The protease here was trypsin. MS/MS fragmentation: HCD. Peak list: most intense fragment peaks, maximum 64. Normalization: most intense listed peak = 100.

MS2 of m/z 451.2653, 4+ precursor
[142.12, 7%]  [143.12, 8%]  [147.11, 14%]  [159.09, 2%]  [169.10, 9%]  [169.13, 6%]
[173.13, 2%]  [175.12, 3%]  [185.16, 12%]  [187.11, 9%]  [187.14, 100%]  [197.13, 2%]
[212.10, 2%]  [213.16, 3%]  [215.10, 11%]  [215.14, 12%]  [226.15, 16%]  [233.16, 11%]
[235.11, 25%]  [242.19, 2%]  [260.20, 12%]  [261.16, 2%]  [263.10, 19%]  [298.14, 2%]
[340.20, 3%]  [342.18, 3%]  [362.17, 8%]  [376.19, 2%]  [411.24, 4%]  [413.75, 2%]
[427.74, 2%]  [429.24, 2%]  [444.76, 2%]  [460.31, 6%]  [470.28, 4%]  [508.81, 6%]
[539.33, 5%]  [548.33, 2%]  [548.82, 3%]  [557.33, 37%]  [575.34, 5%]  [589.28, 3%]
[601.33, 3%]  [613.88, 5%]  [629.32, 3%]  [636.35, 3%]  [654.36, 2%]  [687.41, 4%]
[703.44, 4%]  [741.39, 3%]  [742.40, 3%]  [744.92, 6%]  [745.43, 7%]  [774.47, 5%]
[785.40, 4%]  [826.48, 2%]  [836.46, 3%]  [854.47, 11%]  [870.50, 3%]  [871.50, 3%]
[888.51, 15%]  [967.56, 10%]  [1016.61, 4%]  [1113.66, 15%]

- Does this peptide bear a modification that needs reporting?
  No.

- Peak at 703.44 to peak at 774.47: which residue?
  The separation is 71.03, consistent with alanine (A) at residue mass 71.04.

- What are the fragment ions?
  147.11 -> y1, 185.16 -> LV-CO internal, 187.11 -> VD-CO internal, 187.14 -> y3++, 197.13 -> b2-H2O, 213.16 -> LV internal, 215.10 -> VD internal, 215.14 -> b2, 226.15 -> PK internal, 233.16 -> FL-CO internal, 235.11 -> DF-CO internal, 242.19 -> y2-H2O, 260.20 -> y2, 261.16 -> FL internal, 263.10 -> DF internal, 340.20 -> PKN internal, 362.17 -> VDF internal, 376.19 -> DFL internal, 411.24 -> PKNA internal, 429.24 -> b4, 444.76 -> y8++, 460.31 -> y4, 508.81 -> y9++, 539.33 -> PKNAK internal, 548.33 -> y10-H2O++, 548.82 -> y10-NH3++, 557.33 -> y10++, 575.34 -> y5, 613.88 -> y11++, 654.36 -> PKNAKD internal, 687.41 -> y12++, 703.44 -> y6, 744.92 -> y13++, 745.43 -> y13++ M+1, 774.47 -> y7, 870.50 -> y8-H2O, 871.50 -> y8-NH3, 888.51 -> y8, 1016.61 -> y9, 1113.66 -> y10

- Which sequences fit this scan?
  1. TLVDFLPKNAKDSILK: 0.99

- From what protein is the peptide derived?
  Uteroglobin (A0A9L0R2T0), residues 155 to 170; the same sequence is also encoded elsewhere (other genes: 1).